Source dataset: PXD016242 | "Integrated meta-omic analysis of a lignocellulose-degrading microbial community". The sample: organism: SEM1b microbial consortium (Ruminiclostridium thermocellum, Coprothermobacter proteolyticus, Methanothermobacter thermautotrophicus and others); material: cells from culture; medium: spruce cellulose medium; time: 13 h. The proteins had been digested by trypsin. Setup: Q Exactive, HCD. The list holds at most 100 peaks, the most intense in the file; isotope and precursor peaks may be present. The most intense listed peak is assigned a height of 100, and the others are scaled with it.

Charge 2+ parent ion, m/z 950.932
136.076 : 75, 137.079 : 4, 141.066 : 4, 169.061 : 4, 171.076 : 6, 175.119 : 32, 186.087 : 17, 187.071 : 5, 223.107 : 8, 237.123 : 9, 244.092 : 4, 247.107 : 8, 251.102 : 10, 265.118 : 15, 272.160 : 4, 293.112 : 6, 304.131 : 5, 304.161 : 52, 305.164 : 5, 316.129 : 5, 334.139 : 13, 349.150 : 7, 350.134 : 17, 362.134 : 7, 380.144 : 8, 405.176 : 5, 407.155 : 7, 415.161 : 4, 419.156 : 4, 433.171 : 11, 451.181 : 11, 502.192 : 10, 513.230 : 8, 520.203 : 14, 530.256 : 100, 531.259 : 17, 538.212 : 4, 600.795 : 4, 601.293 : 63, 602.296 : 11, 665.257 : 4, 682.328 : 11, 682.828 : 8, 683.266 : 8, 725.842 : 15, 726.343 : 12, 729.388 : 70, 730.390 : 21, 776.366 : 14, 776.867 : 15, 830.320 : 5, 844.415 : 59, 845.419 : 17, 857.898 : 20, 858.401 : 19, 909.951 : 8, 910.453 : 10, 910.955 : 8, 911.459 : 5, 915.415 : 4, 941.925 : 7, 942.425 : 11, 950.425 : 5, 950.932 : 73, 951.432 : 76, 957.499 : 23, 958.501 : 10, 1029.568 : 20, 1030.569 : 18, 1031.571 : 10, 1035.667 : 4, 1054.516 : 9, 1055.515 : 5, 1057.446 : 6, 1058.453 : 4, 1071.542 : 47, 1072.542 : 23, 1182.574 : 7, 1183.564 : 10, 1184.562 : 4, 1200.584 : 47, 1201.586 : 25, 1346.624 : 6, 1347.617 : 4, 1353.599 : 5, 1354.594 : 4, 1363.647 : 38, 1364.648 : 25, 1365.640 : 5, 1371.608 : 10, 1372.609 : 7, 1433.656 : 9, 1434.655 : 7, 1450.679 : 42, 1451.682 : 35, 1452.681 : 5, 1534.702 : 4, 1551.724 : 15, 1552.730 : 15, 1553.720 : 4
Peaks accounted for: immonium Y 136.08 | immonium Y iso1 137.08 | b2-H2O 169.06 | y1 175.12 | b2 187.07 | int(SY-CO) 223.11 | int(YT-CO) 237.12 | int(EN) 244.09 | int(YT-H2O) 247.11 | int(SY) 251.10 | int(YT) 265.12 | int(YE) 293.11 | y2 304.16 | y2 iso1 305.16 | b3 350.13 | int(N(deam)YT-H2O) 362.13 | int(N(deam)YT) 380.14 | int(YEN) 407.16 | b4-H2O 433.17 | b4 451.18 | y4-NH3 513.23 | b5-H2O 520.20 | y4 530.26 | y4 iso1 531.26 | b5 538.21 | y10++ 600.80 | y5 601.29 | y5 iso1 602.30 | y11++ 682.33 | y11++ iso1 682.83 | b6-H2O 683.27 | y12++ 725.84 | y12++ iso1 726.34 | y6 729.39 | y6 iso1 730.39 | y13++ 776.37 | y13++ iso1 776.87 | b7 830.32 | y7 844.42 | y7 iso1 845.42 | y14++ 857.90 | y14++ iso1 858.40 | y15++ 915.42 | prec-H2O++ 941.93 | prec-NH3++ 942.43 | prec++ 950.93 | prec++ iso1 951.43 | y8 957.50 | y8 iso1 958.50 | y9-NH3 1054.52 | y9-NH3 iso1 1055.52 | b9 1057.45 | b9 iso1 1058.45 | y9 1071.54 | y9 iso1 1072.54 | y10-H2O 1182.57 | y10-NH3 1183.56 | y10-NH3 iso1 1184.56 | y10 1200.58 | y10 iso1 1201.59 | y11-NH3 1346.62 | y11-NH3 iso1 1347.62 | b12-H2O 1353.60 | b12-H2O iso1 1354.59 | y11 1363.65 | y11 iso1 1364.65 | y11 iso2 1365.64 | b12 1371.61 | b12 iso1 1372.61 | y12-NH3 1433.66 | y12-NH3 iso1 1434.66 | y12 1450.68 | y12 iso1 1451.68 | y12 iso2 1452.68 | y13-NH3 1534.70 | y13 1551.72 | y13 iso1 1552.73
Best match: AN(deam)YTSYENIDKAPEER
Confidence in the match: firm, 98%
Formula: C81H121N21O32; Calculated mass: 1899.8487 Da; Protein match: Elongation factor Tu (tuf, A3DJ00); Precursor neutral mass: 1899.849 Da